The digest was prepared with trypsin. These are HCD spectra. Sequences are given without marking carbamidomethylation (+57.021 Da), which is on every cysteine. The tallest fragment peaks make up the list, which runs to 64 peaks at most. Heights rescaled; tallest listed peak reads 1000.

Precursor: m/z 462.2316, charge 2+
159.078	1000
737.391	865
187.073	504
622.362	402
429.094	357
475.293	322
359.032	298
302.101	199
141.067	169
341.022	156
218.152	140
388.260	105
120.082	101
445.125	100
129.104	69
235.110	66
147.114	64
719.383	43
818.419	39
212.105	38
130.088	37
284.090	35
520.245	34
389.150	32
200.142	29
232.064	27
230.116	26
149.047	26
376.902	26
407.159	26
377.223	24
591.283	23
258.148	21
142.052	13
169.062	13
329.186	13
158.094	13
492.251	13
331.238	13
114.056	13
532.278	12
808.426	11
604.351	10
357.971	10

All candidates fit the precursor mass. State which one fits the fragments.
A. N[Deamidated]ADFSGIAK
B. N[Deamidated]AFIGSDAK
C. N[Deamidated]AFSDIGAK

N[Deamidated]ADFSGIAK, listed as A. Count the b and y ions that match: 10 for A, 6 for B and 6 for C.

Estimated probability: 0.99
Peak identities: 159.078 [a(2)] | 737.391 [y(7)] | 187.073 [b(2)] | 622.362 [y(6)] | 475.293 [y(5)] | 302.101 [b(3)] | 218.152 [y(2)] | 388.260 [y(4)] | 120.082 [Imm-F] | 129.104 [y(1)-H2O] | 235.110 [FS internal] | 147.114 [y(1)] | 719.383 [y(7)-H2O] | 130.088 [y(1)-NH3] | 284.090 [b(3)-H2O] | 200.142 [y(2)-H2O] | 407.159 [DFSG internal] | 258.148 [SGI internal] | 169.062 [b(2)-H2O] | 329.186 [SGIA internal] | 331.238 [y(3)] | 808.426 [y(8)] | 604.351 [y(6)-H2O]